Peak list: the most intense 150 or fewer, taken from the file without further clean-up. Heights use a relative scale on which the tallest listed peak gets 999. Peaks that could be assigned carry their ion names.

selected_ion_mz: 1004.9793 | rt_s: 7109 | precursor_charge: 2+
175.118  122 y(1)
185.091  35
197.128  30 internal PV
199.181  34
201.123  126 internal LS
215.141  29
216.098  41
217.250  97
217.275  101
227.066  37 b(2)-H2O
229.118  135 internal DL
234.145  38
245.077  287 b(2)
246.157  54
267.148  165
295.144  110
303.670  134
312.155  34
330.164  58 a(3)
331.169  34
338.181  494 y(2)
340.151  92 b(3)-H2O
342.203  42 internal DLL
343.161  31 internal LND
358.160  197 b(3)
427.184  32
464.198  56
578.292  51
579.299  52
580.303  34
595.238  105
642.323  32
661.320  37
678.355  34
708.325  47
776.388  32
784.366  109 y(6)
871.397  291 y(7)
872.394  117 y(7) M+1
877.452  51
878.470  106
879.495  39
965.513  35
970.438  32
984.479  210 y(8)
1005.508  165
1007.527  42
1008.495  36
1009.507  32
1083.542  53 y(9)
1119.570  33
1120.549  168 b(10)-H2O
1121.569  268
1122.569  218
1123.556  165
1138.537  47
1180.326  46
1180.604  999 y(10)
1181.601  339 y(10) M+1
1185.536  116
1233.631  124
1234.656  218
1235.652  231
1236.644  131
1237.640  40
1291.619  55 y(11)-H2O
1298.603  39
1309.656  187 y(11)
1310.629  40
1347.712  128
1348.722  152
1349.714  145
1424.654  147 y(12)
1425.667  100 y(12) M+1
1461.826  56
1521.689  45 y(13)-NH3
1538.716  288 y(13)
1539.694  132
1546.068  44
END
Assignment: EDLLNDEPVLSSMLDYR (99%)
Molecular formula: C86H137N21O32S | Mass error: -0.9 ppm | Share of listed intensity explained: 52% | Species: Streptococcus mutans
Likely co-fragmented peptide: FFLDNTKVDQQYTLLSQVYIMDDSK/3 at m/z 1004.49, with y(2) at 234.15; b(2) at 295.14; y(4) at 464.20; y(5) at 595.24; y(6) at 708.33; b(8) at 965.51; y(10) at 1185.54

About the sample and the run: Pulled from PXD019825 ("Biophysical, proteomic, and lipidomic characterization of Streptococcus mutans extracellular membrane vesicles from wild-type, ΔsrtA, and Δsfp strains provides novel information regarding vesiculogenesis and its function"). Sample from Streptococcus mutans serotype C. Sample conditions: material: cytoplasmic membrane; medium: Terleckyj defined medium; genotype: wild type. The proteins underwent trypsin digestion. Instrument: Q Exactive HF.